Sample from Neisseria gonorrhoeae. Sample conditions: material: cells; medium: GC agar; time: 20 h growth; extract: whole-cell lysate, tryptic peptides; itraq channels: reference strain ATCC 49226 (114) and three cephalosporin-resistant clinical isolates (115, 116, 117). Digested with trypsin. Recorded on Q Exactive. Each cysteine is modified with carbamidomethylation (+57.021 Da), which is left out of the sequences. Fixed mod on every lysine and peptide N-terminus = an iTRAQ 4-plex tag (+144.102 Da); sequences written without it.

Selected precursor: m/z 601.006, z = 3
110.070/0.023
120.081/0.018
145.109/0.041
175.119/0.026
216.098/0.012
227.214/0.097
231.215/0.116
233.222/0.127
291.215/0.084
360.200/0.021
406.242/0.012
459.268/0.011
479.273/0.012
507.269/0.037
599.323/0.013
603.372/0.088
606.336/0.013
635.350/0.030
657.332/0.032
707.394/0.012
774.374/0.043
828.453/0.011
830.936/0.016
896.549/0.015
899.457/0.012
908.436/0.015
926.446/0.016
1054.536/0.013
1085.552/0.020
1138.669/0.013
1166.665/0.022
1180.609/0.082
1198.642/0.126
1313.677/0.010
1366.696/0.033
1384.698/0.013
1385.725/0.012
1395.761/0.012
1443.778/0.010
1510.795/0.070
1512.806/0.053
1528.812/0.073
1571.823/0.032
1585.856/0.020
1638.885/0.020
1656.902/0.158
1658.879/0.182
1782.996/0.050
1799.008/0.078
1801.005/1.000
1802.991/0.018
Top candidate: AKDISVLETQDK with a sodium ion in place of a proton (+21.982 Da); the site is not settled, probability 90%
Measured neutral mass: 1799.996 Da
Fragment assignments: {"145.109": "tag ion", "291.215": "y1", "406.242": "y2", "603.372": "b3", "635.350": "y4", "657.332": "y10++", "899.457": "y6", "1085.552": "y8", "1138.669": "a8", "1166.665": "b8", "1198.642": "y9", "1313.677": "y10", "1395.761": "b10", "1510.795": "b11", "1585.856": "y11", "1801.005": "precursor"}